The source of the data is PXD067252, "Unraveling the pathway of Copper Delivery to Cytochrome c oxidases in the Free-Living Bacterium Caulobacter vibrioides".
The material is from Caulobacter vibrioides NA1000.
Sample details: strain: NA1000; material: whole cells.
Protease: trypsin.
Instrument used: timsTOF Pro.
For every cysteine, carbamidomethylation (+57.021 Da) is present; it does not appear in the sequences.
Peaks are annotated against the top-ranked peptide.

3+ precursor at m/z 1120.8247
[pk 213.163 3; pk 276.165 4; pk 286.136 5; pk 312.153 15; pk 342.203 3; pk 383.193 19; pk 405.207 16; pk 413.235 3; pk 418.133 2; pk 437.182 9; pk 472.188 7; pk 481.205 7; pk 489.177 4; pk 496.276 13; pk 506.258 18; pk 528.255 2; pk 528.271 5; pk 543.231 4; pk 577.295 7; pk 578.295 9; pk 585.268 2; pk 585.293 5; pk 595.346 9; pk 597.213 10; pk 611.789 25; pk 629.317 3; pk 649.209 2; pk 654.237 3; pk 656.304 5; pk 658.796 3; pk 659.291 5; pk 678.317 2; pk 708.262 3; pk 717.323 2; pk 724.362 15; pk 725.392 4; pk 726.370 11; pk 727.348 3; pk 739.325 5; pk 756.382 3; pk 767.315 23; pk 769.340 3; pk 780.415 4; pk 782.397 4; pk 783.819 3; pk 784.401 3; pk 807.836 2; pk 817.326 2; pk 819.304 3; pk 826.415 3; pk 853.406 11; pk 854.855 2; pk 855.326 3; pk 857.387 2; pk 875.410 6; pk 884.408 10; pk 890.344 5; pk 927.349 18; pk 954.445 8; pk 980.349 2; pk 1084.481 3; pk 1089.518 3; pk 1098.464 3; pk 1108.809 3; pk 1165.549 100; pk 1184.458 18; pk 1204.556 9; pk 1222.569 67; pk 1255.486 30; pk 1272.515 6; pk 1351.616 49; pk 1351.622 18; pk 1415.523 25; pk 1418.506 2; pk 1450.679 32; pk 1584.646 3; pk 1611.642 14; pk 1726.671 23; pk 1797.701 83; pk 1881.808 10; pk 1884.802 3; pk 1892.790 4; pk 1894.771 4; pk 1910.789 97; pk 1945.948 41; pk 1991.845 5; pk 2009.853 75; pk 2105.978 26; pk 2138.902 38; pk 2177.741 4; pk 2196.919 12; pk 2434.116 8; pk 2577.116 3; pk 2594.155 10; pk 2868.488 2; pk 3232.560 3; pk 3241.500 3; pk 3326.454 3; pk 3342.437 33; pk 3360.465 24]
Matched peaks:
1165.549 y10
1910.789 b16
1797.701 b15
2009.853 b17
1222.569 y11
1351.616 y12
1945.948 y18
2138.902 b18
1450.679 y13
1255.486 b10
2105.978 y19
1415.523 b11
611.789 y11 2+
3360.465 p
1726.671 b14
767.315 b6
383.193 int PVDA
1184.458 b9
927.349 b7
506.258 y4
405.207 y3
312.153 int PVD
724.362 y6
1611.642 b13
496.276 int PVDAI
853.406 y7
2594.155 y23
597.213 b4
437.182 b3
595.346 int PVDAIV
1204.556 y11-H2O
954.445 y8
2434.116 y22
577.295 y5
472.188 int CPVD
875.410 y16 2+
739.325 a6
1991.845 b17-H2O
276.165 y2
1892.790 b16-H2O
489.177 int CQEA
654.237 b5
342.203 int IVE
2577.116 y23-NH3
717.323 y13-NH3 2+
ID: CIYCGLCQEACPVDAIVEGPNTEFATETR 99%
Mods: only the fixed ones | Formula: C140H218N38O50S4 | Species: Caulobacter vibrioides | Residues the ladder does not order: C1-Y3, Q8-E9, P12-V13, P20-N21, T28-R29